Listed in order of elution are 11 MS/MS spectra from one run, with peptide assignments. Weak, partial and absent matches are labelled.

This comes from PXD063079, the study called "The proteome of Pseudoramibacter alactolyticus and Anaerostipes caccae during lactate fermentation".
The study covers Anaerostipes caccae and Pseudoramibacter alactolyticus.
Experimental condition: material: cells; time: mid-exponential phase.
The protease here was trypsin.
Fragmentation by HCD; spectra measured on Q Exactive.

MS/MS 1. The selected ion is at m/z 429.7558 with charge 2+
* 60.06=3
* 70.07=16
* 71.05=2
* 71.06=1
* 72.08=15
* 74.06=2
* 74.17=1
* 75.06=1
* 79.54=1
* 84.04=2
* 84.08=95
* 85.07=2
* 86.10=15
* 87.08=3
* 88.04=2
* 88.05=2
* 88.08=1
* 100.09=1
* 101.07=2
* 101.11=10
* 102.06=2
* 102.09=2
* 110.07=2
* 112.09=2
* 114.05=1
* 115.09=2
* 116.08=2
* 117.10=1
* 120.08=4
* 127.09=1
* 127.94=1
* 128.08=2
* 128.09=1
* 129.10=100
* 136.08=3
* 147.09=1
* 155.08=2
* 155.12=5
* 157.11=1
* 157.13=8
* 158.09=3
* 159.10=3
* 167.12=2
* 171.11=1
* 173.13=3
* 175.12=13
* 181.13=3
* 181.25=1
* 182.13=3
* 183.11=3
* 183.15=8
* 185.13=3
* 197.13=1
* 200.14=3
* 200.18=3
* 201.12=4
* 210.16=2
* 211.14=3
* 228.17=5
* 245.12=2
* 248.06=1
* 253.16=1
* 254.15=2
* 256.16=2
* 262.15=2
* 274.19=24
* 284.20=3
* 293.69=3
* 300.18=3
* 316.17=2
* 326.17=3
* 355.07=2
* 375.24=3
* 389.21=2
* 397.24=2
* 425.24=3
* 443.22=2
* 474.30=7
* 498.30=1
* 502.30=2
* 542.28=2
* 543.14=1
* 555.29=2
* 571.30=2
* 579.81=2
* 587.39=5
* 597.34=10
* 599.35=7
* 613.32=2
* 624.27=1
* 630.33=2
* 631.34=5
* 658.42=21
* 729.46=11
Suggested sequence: KIDIDVR
Assignment confidence: 0.50
Runners-up: another sequence or form (0.50)
Annotated peaks: Imm-V at 72.08 | Imm-K-NH3 at 84.08 | Imm-L/I at 86.10 | Imm-D at 88.04 | a1 at 101.11 | Imm-R-NH3 at 112.09 | y1-H2O at 157.11 | y1-NH3 at 158.09 | y1 at 175.12 | y2 at 274.19 | y3 at 389.21 | y4 at 502.30

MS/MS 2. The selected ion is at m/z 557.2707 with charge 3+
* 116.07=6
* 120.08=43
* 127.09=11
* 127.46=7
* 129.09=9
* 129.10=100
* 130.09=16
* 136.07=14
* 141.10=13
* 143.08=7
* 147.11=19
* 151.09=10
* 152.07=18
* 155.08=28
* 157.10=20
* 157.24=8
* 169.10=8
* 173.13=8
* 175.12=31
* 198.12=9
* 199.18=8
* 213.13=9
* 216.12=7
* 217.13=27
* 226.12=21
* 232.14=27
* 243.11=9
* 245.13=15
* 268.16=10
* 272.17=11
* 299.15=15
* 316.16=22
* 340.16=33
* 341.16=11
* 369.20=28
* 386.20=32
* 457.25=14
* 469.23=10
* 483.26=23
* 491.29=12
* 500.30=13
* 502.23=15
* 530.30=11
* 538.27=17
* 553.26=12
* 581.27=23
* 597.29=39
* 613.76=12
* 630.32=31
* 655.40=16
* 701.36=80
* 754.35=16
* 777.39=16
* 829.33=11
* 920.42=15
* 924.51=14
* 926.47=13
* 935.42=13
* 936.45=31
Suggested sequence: no reliable match

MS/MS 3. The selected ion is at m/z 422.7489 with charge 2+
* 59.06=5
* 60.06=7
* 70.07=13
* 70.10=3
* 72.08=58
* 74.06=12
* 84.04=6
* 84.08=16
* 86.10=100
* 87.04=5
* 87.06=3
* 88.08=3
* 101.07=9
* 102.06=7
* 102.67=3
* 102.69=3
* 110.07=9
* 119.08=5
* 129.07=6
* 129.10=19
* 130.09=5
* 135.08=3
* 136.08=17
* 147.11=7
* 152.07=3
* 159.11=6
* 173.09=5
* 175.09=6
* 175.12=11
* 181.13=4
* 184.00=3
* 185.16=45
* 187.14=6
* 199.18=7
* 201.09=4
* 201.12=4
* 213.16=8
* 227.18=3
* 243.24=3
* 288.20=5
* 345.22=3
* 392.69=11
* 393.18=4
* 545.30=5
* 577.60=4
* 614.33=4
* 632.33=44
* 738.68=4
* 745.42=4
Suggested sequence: VLSAEGIR
Assignment confidence: 0.85
Runners-up: another sequence or form (0.15)
Mods: none; Species: Pseudoramibacter alactolyticus
Annotated peaks: Imm-V at 72.08 | Imm-E-H2O at 84.04 | Imm-L/I at 86.10 | Imm-E at 102.06 | internal AE-CO at 173.09 | y1 at 175.12 | a2 at 185.16 | internal AE at 201.09 | internal LS at 201.12 | b2 at 213.16 | y2 at 288.20 | y3 at 345.22 | y5 at 545.30 | y6-H2O at 614.33 | y6 at 632.33 | y7 at 745.42

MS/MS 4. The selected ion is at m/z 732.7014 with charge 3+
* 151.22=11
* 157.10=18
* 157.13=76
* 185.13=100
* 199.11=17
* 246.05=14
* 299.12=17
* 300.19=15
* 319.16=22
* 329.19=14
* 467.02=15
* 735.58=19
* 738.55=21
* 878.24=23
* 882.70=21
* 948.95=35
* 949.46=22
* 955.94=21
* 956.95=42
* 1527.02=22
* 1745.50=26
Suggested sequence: not identified

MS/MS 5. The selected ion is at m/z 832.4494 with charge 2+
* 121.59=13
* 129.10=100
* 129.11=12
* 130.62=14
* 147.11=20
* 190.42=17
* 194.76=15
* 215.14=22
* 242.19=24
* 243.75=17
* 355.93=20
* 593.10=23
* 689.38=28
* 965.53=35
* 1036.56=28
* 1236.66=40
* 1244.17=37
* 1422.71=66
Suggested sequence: LKADAEAYLGEEVKK
Assignment confidence: 0.90
Mods: none; Species: Pseudoramibacter alactolyticus
Annotated peaks: y1-H2O at 129.10 | y1 at 147.11 | b2 at 242.19 | y6 at 689.38 | y8 at 965.53 | y9 at 1036.56 | y11 at 1236.66 | y13 at 1422.71

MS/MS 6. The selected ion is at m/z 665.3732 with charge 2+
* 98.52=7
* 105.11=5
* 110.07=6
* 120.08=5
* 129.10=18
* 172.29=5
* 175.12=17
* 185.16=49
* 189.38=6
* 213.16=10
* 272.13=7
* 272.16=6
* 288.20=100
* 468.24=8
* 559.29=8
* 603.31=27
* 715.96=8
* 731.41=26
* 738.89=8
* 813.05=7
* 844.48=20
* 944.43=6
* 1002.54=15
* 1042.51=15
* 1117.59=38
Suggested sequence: VLDGTLKAEDLR
Assignment confidence: 0.99
Mods: none; Species: Pseudoramibacter alactolyticus
Annotated peaks: y1 at 175.12 | a2 at 185.16 | b2 at 213.16 | internal GTL at 272.16 | y2 at 288.20 | b5-H2O at 468.24 | y10++ at 559.29 | y5 at 603.31 | y6 at 731.41 | y7 at 844.48 | y9 at 1002.54 | y10 at 1117.59

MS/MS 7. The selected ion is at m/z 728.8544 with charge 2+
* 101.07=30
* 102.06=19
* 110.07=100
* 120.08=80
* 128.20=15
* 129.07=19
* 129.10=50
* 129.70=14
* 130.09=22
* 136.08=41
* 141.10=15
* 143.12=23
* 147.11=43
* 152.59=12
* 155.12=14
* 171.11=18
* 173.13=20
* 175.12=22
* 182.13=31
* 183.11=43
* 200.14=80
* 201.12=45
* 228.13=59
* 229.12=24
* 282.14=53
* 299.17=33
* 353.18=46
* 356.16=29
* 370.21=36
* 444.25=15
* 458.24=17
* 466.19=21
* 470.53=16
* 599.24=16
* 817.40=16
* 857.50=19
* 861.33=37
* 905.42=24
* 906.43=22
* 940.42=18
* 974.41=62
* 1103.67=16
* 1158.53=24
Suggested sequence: QVAAILFDDQHEA
Assignment confidence: 0.85
Runners-up: another sequence or form (0.15)
Mods: none; Species: Pseudoramibacter alactolyticus
Annotated peaks: a1 at 101.07 | Imm-E at 102.06 | Imm-H at 110.07 | Imm-F at 120.08 | internal VA-CO at 143.12 | internal VA at 171.11 | a2 at 200.14 | b2 at 228.13 | b3-NH3 at 282.14 | b3 at 299.17 | b4-NH3 at 353.18 | y3 at 356.16 | b4 at 370.21 | y5 at 599.24 | y7 at 861.33 | y8 at 974.41 | y10 at 1158.53

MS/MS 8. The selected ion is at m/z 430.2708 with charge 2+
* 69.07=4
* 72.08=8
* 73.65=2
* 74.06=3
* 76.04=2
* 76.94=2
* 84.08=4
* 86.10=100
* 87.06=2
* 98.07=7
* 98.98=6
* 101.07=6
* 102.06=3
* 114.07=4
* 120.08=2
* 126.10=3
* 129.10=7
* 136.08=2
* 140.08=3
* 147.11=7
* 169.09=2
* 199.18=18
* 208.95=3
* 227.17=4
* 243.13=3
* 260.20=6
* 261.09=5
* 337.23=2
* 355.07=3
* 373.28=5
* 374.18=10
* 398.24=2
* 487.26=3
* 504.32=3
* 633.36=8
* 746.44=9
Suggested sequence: ILEMLIK
Assignment confidence: 0.99
Mods: none; Species: Pseudoramibacter alactolyticus
Annotated peaks: Imm-K-NH3 at 84.08 | Imm-L/I at 86.10 | Imm-E at 102.06 | y1-H2O at 129.10 | y1 at 147.11 | a2 at 199.18 | b2 at 227.17 | internal LE at 243.13 | y2 at 260.20 | internal EM at 261.09 | y3 at 373.28 | internal LEM at 374.18 | b4 at 487.26 | y4 at 504.32 | y5 at 633.36 | y6 at 746.44

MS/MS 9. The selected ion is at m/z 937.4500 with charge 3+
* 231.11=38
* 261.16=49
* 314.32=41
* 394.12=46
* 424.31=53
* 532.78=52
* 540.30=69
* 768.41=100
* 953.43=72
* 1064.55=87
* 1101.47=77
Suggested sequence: LFAAHLDPQALEFM(ox)EKDVTM(ox)DTQK
Assignment confidence: 0.60
Runners-up: another sequence or form (0.40)
Annotated peaks: b2 at 261.16 | b10++ at 532.78 | b5 at 540.30 | b7 at 768.41 | y8 at 953.43 | b10 at 1064.55

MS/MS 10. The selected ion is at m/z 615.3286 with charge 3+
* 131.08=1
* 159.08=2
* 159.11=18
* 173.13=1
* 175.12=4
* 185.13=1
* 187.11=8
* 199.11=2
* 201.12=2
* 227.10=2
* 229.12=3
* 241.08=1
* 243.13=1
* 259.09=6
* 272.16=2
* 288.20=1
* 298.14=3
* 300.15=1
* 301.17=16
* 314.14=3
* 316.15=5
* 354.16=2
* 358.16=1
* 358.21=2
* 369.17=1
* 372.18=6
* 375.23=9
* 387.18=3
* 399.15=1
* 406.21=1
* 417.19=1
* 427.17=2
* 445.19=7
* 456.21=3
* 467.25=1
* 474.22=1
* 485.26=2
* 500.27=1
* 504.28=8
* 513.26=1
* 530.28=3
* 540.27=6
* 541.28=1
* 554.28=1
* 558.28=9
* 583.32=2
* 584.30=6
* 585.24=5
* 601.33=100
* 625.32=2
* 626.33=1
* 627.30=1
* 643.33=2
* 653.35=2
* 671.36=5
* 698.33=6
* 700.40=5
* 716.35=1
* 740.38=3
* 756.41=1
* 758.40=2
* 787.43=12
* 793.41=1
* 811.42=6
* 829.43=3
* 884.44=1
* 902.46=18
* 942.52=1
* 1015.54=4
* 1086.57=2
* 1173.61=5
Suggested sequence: EVEVTSALTNLQNQK(ac)K
Assignment confidence: 0.40
Runners-up: EVEVTSALTNLQNQKK(ac) (0.30); another sequence or form (0.30)
Annotated peaks for the leading candidate: y2++ at 159.11 | a2 at 201.12 | b2 at 229.12 | b3 at 358.16 | a5 at 530.28 | b5-H2O at 540.27 | b5 at 558.28 | b6-H2O at 627.30 | b7-H2O at 698.33 | b7 at 716.35 | b8-H2O at 811.42 | b8 at 829.43 | y8 at 1015.54

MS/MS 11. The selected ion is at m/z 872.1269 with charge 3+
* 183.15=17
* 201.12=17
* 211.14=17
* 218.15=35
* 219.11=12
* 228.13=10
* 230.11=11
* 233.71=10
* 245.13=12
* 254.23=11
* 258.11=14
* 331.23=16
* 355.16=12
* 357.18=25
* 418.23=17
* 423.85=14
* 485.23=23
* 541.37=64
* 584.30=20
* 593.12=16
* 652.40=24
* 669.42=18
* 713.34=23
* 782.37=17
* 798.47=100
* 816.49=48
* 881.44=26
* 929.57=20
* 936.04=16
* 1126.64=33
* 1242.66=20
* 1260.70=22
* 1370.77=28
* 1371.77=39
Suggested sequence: none found